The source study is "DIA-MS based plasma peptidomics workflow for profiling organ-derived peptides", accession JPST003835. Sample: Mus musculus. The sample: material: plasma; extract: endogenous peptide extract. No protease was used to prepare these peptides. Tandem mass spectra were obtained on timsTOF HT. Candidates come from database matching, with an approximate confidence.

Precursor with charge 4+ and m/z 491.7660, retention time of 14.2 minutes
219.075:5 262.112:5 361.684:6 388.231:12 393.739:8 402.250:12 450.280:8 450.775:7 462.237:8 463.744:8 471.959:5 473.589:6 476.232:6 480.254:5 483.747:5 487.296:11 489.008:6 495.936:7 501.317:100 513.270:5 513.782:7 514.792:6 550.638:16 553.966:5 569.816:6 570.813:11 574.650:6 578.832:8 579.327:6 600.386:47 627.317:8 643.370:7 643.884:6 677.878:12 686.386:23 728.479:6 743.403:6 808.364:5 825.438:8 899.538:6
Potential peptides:
#1 DKAFMSKQEGNKVVNRL [99%]
Modifications: none | Formula: C84H142N26O26S | Monoisotopic mass: 1963.0309 Da | Explained intensity: 62% | Measured neutral mass: 1963.035 Da | Order taken from the database: D1-A3, S6-K7, G10-N11, N15-L17
Marked peaks:
402.250  y3+
450.280  y8++
462.237  b4+
501.317  y4+
514.792  y9++
550.638  y14+++
569.816  y10-H2O++
578.832  y10++
600.386  y5+
677.878  y12-NH3++
686.386  y12++
728.479  y6+
743.403  y13-NH3++
825.438  y14++
899.538  y8+